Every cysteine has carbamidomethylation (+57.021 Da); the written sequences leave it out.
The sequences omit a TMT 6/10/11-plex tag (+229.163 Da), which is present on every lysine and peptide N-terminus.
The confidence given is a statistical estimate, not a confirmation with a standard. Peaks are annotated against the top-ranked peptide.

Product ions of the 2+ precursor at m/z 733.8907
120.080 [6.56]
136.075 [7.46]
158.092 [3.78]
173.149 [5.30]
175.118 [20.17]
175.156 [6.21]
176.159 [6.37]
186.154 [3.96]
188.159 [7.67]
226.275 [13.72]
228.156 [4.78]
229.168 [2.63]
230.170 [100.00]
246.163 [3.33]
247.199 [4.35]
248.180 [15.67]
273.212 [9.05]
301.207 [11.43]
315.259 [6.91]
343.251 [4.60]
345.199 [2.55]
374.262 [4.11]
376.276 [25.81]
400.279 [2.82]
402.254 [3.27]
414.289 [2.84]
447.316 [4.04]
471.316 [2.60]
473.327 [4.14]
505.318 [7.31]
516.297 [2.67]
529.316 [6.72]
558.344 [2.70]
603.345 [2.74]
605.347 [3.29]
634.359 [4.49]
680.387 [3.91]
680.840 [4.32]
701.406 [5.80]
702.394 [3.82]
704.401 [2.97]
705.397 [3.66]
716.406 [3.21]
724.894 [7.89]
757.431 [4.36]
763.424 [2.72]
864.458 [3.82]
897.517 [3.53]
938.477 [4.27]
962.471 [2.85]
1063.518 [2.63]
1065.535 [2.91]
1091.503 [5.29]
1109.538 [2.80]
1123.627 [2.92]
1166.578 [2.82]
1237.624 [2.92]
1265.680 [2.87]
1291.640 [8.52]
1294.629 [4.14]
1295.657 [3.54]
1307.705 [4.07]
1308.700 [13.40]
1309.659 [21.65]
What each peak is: 230.17 = tag ion; 273.21 = a1; 301.21 = b1; 374.26 = a2; 376.28 = y1; 402.25 = b2; 505.32 = y2; 516.30 = b3; 634.36 = y3; 864.46 = y5; 962.47 = b7; 1065.54 = y7; 1091.50 = b8; 1166.58 = y8
Assignment: ATNSTEEEK [0.99]
Elemental formula: C55[13C]8H105N13[15N]2O24; Explained intensity: 40%; Bonds covered: 7 of 8; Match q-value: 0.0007; Neutral mass: 1465.767 Da

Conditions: Sample organism: Homo sapiens. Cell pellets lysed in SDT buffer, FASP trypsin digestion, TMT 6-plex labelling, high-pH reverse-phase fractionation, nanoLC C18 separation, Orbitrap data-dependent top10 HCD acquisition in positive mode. The sample: strain: SaOS-2; material: osteosarcoma cells; tmt mix: MST4 overexpression and empty vector control, three replicates each. Digestion: trypsin. Which instrument and fragmentation? Orbitrap Fusion and HCD.